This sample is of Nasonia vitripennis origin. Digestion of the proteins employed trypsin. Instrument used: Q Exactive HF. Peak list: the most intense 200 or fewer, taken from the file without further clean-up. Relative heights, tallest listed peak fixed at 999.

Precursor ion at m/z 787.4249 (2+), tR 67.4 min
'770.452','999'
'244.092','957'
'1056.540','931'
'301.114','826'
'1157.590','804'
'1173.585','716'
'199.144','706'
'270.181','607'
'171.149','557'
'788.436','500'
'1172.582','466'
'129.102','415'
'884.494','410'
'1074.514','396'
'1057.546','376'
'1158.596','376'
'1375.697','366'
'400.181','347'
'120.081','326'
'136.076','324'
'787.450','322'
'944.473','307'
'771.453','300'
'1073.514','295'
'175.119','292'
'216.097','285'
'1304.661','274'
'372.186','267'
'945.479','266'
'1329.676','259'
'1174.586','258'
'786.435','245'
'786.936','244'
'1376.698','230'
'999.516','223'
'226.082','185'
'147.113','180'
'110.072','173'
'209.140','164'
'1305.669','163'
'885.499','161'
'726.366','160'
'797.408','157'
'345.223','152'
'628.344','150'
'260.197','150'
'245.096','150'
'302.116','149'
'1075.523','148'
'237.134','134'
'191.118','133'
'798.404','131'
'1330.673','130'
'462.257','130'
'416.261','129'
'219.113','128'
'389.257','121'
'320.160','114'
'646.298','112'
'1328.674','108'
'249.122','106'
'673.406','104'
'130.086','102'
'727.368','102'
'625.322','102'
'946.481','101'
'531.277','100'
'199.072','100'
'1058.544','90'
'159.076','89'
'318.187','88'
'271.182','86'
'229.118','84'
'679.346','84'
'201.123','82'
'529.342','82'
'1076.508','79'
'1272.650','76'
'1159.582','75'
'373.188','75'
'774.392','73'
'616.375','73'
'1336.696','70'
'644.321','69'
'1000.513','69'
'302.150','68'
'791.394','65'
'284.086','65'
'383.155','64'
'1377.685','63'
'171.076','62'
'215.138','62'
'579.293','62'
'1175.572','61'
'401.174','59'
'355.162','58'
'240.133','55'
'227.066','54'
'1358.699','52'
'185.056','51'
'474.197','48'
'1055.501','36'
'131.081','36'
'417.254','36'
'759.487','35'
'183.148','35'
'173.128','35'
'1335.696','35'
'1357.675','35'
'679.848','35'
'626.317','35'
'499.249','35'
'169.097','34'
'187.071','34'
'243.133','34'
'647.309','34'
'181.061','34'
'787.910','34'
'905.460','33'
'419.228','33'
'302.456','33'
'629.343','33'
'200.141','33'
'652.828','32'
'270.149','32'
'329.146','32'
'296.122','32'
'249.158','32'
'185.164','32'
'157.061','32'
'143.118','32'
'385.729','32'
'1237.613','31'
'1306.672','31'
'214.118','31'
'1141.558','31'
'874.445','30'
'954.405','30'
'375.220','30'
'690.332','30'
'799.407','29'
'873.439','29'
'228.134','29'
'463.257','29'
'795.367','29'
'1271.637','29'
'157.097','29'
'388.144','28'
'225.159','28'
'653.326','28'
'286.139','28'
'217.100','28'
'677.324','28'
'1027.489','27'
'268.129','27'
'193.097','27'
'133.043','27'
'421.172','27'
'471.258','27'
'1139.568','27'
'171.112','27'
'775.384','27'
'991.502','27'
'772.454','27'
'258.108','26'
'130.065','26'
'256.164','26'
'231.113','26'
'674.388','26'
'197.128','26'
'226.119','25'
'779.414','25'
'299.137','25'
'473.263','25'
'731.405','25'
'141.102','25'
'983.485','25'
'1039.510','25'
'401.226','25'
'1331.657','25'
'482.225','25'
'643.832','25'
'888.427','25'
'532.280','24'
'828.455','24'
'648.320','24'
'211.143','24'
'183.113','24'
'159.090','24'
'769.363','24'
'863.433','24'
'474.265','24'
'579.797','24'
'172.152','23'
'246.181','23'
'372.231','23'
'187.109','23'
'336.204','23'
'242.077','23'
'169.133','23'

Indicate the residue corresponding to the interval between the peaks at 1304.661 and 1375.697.
The spacing of 71.036 matches alanine (A), whose residue mass is 71.037.

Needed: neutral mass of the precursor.
Multiplying (m/z − 1.00728) by 2 gives a neutral mass of 1572.835 Da.

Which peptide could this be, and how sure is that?
VVAFTGDNPGSLAGLR (0.90)

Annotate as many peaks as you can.
120.081: immonium F, 131.081: internal-TG-CO, 143.118: internal-VA-CO, 159.076: internal-TG, 171.112: internal-VA, 171.149: a2, 172.152: a2 M+1, 173.128: internal-SL-CO, 175.119: y1, 183.113: internal-SL-H2O, 191.118: internal-AF-CO, 199.144: b2, 201.123: internal-SL, 219.113: internal-AF, 231.113: internal-FT-H2O, 249.122: internal-FT, 270.181: b3, 271.182: b3 M+1, 302.150: internal-AFT-H2O, 320.160: internal-AFT, 345.223: y3, 385.729: y8 2+, 388.144: internal-TGDN, 389.257: a4, 416.261: y4, 417.254: b4, 419.228: internal-VAFT, 421.172: internal-FTGD, 529.342: y5, 579.293: y12 2+, 579.797: y12 2+ M+1, 616.375: y6, 643.832: y13-H2O 2+, 644.321: y13-NH3 2+, 652.828: y13 2+, 653.326: y13 2+ M+1, 673.406: y7, 679.346: y14-H2O 2+, 679.848: y14-H2O 2+ M+1, 770.452: y8, 771.453: y8 M+1, 772.454: y8 M+2, 884.494: y9, 885.499: y9 M+1, 999.516: y10, 1000.513: y10 M+1, 1027.489: b11-H2O, 1039.510: y11-NH3, 1056.540: y11, 1057.546: y11 M+1, 1058.544: y11 M+2, 1139.568: y12-H2O, 1141.558: b12-NH3, 1157.590: y12, 1158.596: y12 M+1, 1304.661: y13, 1305.669: y13 M+1, 1306.672: y13 M+2, 1357.675: y14-H2O, 1375.697: y14, 1376.698: y14 M+1
Another precursor seems to contribute: NEGVVEFATYSDLK [z=2] - 147.113: y1, 244.092: b2, 260.197: y2, 301.114: b3, 375.220: y3, 400.181: b4, 462.257: y4, 499.249: b5, 625.322: y5, 726.366: y6, 944.473: y8, 1073.514: y9, 1172.582: y10, 1328.674: y12